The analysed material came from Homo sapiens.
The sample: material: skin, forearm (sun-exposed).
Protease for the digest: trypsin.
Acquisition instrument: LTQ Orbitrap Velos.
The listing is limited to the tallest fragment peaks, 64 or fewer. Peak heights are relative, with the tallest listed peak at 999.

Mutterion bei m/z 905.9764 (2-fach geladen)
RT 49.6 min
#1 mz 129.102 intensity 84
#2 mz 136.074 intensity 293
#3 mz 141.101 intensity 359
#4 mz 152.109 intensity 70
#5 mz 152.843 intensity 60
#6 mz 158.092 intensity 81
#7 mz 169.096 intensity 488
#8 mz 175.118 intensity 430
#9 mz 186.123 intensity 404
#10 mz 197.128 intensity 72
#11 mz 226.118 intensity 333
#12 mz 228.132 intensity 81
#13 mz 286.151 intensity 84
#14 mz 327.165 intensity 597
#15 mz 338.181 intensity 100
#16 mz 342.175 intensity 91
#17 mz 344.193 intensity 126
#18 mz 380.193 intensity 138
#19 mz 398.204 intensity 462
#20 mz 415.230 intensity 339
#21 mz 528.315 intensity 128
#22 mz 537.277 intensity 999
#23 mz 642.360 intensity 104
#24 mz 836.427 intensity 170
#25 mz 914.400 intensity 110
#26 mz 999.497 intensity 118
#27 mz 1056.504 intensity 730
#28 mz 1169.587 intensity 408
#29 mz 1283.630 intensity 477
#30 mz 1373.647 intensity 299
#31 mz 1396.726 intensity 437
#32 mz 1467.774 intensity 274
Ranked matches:
* TGK[Carbamidomethyl]ALNLGYALDYAQR, 45%
* [Carbamidomethyl]-TGKALNLGYALDYAQR, 30%
Fragment assignments for the leading candidate: 175.118 -> y1, 537.277 -> y4, 836.427 -> y7, 999.497 -> y8, 1056.504 -> y9, 1169.587 -> y10, 1283.630 -> y11, 1396.726 -> y12, 1467.774 -> y13, 344.193 -> b3, 415.230 -> b4, 528.315 -> b5, 642.360 -> b6, 158.092 -> y1-NH3, 286.151 -> y2-NH3, 327.165 -> b3-NH3, 398.204 -> b4-NH3, 136.074 -> imm(Y)